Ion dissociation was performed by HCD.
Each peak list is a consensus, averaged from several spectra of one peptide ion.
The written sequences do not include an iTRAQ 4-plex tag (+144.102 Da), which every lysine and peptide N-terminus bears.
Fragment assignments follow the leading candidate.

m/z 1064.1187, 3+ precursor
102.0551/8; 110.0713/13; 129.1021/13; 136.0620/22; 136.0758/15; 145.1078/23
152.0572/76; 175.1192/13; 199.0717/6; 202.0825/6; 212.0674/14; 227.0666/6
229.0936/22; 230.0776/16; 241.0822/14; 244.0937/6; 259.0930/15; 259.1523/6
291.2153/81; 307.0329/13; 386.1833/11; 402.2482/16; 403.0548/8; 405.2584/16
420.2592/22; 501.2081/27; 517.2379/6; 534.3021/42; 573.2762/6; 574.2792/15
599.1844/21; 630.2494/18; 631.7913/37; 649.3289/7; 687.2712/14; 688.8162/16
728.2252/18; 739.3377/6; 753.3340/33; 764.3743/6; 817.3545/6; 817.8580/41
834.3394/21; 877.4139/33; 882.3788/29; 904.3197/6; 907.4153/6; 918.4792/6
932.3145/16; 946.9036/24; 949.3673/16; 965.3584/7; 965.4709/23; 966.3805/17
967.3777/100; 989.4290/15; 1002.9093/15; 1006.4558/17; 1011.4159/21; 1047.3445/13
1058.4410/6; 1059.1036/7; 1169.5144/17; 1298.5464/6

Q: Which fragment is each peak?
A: y1 = 291.2153, y3 = 534.3021, b11++ = 817.8580, b8++ = 631.7913, b10++ = 753.3340, y6 = 877.4139, b12++ = 882.3788, b13++ = 946.9036, tag ion = 145.1078, int NN = 229.0936, y2 = 420.2592, b14++ = 1011.4159, y12-H2O++ = 834.3394, y8 = 1169.5144, y7 = 1006.4558, int ND = 230.0776, y2-H2O = 402.2482, b9++ = 688.8162, y7-NH3 = 989.4290, Y immonium = 136.0758, b14-NH3++ = 1002.9093, b7++ = 574.2792, int EE = 259.0930, int EE-H2O = 241.0822, E immonium = 102.0551, y4 = 649.3289, prec-NH3+++ = 1058.4410, b1 = 259.1523, int ND-CO = 202.0825, b3 = 517.2379, int NE = 244.0937, b5 = 918.4792

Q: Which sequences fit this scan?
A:
#1 NEEEKNDDNEEEEEYENNDNEK: 0.99

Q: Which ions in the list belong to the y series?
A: y1, y2, y3, y4, y6, y7 and y8.

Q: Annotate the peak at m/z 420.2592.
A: For m/z 420.2592, the assignment is y2: the last 2 residues (EK), charge 1+.

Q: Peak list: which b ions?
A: b1, b3, b5, b7, b8, b9, b10, b11, b12, b13 and b14.